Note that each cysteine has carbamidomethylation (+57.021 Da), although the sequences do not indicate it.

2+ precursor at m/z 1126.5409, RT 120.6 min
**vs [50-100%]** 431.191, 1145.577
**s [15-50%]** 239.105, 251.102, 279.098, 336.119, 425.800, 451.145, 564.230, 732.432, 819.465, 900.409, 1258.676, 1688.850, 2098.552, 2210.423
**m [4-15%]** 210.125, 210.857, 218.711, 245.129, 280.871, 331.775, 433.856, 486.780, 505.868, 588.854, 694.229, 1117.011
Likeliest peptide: DYGDLPFADIPNDSPFQ[Deamidated]IVK (80%)
Neutral mass: 2251.067 Da
Explained peaks: 732.432 y6, 819.465 y7, 1145.577 y10, 1258.676 y11, 1688.850 y15, 279.098 b2, 336.119 b3, 451.145 b4, 564.230 b5, 251.102 a2, 245.129 PF internal, 431.191 PFAD internal

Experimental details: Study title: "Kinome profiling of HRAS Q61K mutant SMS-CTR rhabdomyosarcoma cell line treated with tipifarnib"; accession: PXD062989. The sample material stems from Homo sapiens. The sample: strain: SMS-CTR; material: rhabdomyosarcoma cell line; genotype: HRAS Q61K mutant; extract: multiplexed kinase inhibitor bead enrichment. Enzyme used for proteolysis: trypsin. The instrument was Q Exactive HF, and the fragmentation method was HCD.